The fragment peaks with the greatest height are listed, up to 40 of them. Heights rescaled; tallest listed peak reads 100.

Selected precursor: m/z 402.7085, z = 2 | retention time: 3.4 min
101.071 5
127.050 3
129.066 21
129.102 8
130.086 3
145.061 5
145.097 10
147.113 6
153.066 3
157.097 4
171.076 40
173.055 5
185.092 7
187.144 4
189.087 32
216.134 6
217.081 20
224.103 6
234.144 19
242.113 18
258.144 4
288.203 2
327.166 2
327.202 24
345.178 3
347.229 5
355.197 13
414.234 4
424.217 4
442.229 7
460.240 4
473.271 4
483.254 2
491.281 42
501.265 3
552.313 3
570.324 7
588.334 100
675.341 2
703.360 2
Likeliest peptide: TDPSGLSK (75%); else DTPSGISK (20%)
Precursor neutral mass: 803.402 Da
Identified fragments under the best match: 147.113 y1+, 234.144 y2+, 347.229 y3+, 491.281 y5+, 588.334 y6+, 703.360 y7+, 217.081 b2+, 129.102 y1-H2O+, 130.086 y1-NH3+, 216.134 y2-H2O+, 473.271 y5-H2O+, 570.324 y6-H2O+, 189.087 a2+, 127.050 int. SG-H2O, 145.061 int. SG, 157.097 int. PS-CO, 185.092 int. PS, 224.103 int. PSG-H2O, 242.113 int. PSG, 258.144 int. SGL, 345.178 int. SGLS, 355.197 int. PSGL, 442.229 int. PSGLS

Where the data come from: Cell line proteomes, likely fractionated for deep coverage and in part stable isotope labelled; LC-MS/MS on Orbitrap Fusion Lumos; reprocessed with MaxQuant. Proteins were cut into peptides with trypsin. The measurements were made on Orbitrap Fusion Lumos.